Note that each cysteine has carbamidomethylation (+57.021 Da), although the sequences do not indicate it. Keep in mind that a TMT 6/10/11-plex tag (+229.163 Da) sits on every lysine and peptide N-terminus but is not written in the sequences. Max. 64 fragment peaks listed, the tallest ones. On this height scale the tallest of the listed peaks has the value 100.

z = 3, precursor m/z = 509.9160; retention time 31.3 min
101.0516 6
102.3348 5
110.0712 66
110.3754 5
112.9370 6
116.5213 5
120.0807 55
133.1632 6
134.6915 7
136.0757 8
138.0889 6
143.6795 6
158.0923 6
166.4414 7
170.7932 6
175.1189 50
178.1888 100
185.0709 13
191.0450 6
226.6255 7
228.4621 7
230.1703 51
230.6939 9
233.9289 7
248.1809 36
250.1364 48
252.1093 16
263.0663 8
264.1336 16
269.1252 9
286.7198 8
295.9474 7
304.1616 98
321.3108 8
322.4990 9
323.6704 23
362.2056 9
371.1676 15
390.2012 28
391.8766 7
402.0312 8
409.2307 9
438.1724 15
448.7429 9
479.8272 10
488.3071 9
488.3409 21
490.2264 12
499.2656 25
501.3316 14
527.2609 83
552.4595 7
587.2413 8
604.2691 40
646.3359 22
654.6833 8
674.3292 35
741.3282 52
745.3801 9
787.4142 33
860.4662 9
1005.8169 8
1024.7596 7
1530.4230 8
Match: CHFIHNADER (prob. 99%)
Elemental formula: C62[13C]4H99N20[15N]O19S
Calculated monoisotopic mass: 1526.7251 Da
Precursor error: +0.7 ppm
Bond coverage: 8 of 9
Protein match: mRNA decay activator protein ZFP36L2 (ZFP36L2, P47974)
Neutral mass: 1526.726 Da
Ion assignments: {"110.07": "H immonium", "120.08": "F immonium", "158.09": "y1-17", "175.12": "y1", "230.17": "intact tag", "252.11": "int HN", "264.13": "b2(2+)", "304.16": "y2", "362.21": "a1", "371.17": "y6(2+)", "390.20": "b1", "438.17": "int HNAD", "490.23": "y4", "499.27": "a2", "527.26": "b2", "587.24": "y5-17", "604.27": "y5", "646.34": "a3", "674.33": "b3", "741.33": "y6", "787.41": "b4"}

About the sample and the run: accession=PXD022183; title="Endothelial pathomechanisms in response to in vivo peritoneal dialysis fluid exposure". Origin (species): Homo sapiens. The digest was prepared with trypsin. Run on Q Exactive, fragmented with HCD.